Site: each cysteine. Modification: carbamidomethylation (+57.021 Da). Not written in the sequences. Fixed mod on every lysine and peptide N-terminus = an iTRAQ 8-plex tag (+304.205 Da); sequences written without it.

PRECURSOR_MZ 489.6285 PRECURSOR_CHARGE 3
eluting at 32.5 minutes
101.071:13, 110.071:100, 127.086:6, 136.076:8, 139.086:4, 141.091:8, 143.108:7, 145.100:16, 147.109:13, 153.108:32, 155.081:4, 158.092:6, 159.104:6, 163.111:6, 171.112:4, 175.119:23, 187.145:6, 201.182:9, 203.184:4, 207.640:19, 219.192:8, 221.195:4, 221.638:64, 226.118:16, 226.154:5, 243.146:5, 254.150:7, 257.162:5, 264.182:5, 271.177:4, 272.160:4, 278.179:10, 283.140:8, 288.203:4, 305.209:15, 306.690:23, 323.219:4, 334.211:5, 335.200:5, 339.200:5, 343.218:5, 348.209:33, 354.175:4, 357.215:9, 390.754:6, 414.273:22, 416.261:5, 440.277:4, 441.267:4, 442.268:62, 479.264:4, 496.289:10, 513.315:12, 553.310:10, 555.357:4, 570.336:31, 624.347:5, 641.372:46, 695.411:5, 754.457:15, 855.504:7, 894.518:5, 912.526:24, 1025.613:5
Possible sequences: {"HLGTLAGPQIR": "confident, 99%"}
Modified residues: only the fixed ones
Formula: C58[13C]7H111N20[15N]O17
Theoretical neutral mass: 1465.8672 Da
Precursor error: -2.4 ppm
Cleavages seen: 10 of 10
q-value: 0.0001
Peak labels: immonium Q at 101.071, immonium H at 110.071, internal GP-CO at 127.086, internal GP at 155.081, y1-NH3 at 158.092, internal LG at 171.112, y1 at 175.119, b1(2+) at 221.638, internal PQ at 226.118, internal LGT-H2O at 254.150, y4(2+) at 257.162, y2-NH3 at 271.177, internal LGT at 272.160, b2(2+) at 278.179, internal GPQ at 283.140, y2 at 288.203, b3(2+) at 306.690, internal PQI at 339.200, b4-H2O(2+) at 348.209, internal AGPQ at 354.175, b4(2+) at 357.215, a1 at 414.273, y3 at 416.261, b1 at 442.268, y4-NH3 at 496.289, y4 at 513.315, y5-NH3 at 553.310, b2 at 555.357, y5 at 570.336, y6-NH3 at 624.347, y6 at 641.372, b4-H2O at 695.411, y7 at 754.457, y8 at 855.504, y9-H2O at 894.518, y9 at 912.526, y10 at 1025.613

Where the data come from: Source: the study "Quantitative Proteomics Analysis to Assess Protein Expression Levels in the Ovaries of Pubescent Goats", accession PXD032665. Material from Capra hircus was analysed. Sample details: strain: Anhui white goat; material: ovary; itraq mix: prepubertal and pubertal ovaries. Proteolysis: trypsin. Source instrument: Q Exactive HF.